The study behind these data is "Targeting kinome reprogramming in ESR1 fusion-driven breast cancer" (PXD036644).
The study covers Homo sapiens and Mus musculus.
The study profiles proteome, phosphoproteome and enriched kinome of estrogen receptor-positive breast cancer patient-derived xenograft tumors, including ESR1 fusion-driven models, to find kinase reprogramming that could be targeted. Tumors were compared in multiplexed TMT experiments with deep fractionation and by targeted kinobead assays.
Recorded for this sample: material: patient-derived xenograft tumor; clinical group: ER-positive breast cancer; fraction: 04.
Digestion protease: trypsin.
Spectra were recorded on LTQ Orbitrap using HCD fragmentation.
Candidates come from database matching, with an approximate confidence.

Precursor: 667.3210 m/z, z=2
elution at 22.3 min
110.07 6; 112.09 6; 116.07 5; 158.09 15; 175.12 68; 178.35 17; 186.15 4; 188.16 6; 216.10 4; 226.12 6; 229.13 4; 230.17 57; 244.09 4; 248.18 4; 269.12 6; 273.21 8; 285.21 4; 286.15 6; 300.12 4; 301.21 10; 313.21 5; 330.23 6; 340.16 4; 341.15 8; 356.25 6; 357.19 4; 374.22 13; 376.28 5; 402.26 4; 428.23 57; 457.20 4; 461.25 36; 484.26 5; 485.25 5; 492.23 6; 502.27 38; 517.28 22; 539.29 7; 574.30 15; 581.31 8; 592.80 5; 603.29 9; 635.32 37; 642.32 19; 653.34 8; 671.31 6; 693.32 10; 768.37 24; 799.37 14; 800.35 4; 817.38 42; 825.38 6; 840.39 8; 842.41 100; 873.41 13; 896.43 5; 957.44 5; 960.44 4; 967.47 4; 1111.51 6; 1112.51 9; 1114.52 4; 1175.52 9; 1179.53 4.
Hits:
  (+229.16)-M(+15.99)DPQDQAQR: 0.99
Modifications: a TMT 6/10/11-plex tag on the N-terminus and oxidation on M1
Chemical formula: C50[13C]4H89N16[15N]O20S
Mass error: -1.5 ppm
Explained intensity: 54%
Bonds covered: 4 of 8
Order not shown by the fragments: P3-D5, Q6-Q8
Identified fragments:
110.07 6 unknown; 112.09 6 imm(R-NH3); 116.07 5 unknown; 158.09 15 y1-NH3; 175.12 68 y1; 178.35 17 unknown; 186.15 4 unknown; 188.16 6 unknown; 216.10 4 unknown; 226.12 6 unknown; 229.13 4 unknown; 230.17 57 cleaved tag; 244.09 4 unknown; 248.18 4 unknown; 269.12 6 unknown; 273.21 8 unknown; 285.21 4 unknown; 286.15 6 y2-NH3; 300.12 4 unknown; 301.21 10 unknown; 313.21 5 unknown; 330.23 6 unknown; 340.16 4 unknown; 341.15 8 internal DPQ; 356.25 6 unknown; 357.19 4 y3-NH3; 374.22 13 unknown; 376.28 5 unknown; 402.26 4 unknown; 428.23 57 b2-CH4SO; 457.20 4 unknown; 461.25 36 unknown; 484.26 5 y4-H2O; 485.25 5 y4-NH3; 492.23 6 b2; 502.27 38 y4; 517.28 22 unknown; 539.29 7 unknown; 574.30 15 unknown; 581.31 8 unknown; 592.80 5 unknown; 603.29 9 unknown; 635.32 37 p-CH4SO(2+); 642.32 19 unknown; 653.34 8 b4-CH4SO; 671.31 6 unknown; 693.32 10 unknown; 768.37 24 b5-CH4SO; 799.37 14 unknown; 800.35 4 unknown; 817.38 42 unknown; 825.38 6 y7-NH3; 840.39 8 unknown; 842.41 100 y7; 873.41 13 unknown; 896.43 5 b6-CH4SO; 957.44 5 y8; 960.44 4 unknown; 967.47 4 b7-CH4SO; 1111.51 6 unknown; 1112.51 9 unknown; 1114.52 4 unknown; 1175.52 9 unknown; 1179.53 4 unknown.